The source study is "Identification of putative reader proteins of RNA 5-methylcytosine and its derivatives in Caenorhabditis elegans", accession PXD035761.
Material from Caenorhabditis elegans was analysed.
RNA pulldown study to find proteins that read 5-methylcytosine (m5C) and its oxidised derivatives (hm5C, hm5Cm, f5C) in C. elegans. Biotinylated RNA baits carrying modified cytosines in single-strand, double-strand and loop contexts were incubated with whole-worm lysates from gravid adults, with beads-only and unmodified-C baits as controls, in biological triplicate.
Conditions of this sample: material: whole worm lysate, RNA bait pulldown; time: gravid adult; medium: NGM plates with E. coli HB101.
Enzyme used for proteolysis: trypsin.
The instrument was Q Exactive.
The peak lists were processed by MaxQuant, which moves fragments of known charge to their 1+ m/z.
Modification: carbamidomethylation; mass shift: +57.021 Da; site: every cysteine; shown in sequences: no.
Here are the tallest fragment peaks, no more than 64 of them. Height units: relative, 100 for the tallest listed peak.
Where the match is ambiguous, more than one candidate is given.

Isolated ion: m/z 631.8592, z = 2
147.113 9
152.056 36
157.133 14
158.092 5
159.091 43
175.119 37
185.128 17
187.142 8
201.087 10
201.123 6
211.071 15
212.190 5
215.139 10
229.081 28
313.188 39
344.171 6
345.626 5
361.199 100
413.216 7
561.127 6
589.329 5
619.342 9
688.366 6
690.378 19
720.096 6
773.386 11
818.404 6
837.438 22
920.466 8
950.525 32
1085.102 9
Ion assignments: 147.11 is y1; 619.34 is y6; 690.38 is y7; 837.44 is y8; 950.53 is y9; 185.13 is b2; 313.19 is b3; 157.13 is a2
Likeliest peptide: ALQIFAGSLSQK, probability 0.99
Modified residues: none
Calculated mass: 1261.7030 Da
Precursor error: +0.6 ppm
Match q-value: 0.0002
Species: Caenorhabditis elegans
Neutral mass: 1261.704 Da
Order taken from the database: A1-L2, G7-Q11